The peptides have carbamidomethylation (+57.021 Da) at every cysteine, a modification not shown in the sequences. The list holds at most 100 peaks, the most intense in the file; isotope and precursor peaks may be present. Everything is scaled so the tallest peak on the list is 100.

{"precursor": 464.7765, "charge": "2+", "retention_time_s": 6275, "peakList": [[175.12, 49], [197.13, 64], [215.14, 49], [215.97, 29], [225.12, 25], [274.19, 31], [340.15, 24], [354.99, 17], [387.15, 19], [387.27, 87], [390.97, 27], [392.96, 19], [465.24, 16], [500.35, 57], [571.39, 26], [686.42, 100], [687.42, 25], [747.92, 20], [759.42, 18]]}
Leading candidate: ELDALIVR
Probability: 0.99
Formula: C41H73N11O13; Theoretical neutral mass: 927.5389 Da; Intensity explained: 67%; Bond coverage: 6 of 7; Residues the ladder does not order: E1-L2
Matched peaks: [(175.12, "y(1)"), (215.14, "a(2)"), (225.12, "b(2)-18"), (274.19, "y(2)"), (340.15, "b(3)-18"), (387.27, "y(3)"), (500.35, "y(4)"), (571.39, "y(5)"), (686.42, "y(6)"), (687.42, "y(6) 13C")]

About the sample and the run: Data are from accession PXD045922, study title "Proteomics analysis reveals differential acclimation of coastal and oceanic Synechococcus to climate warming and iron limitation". The sample: organism: Synechococcus sp; material: cells; medium: Aquil synthetic seawater. enzyme=trypsin. The peptides were measured on Q Exactive.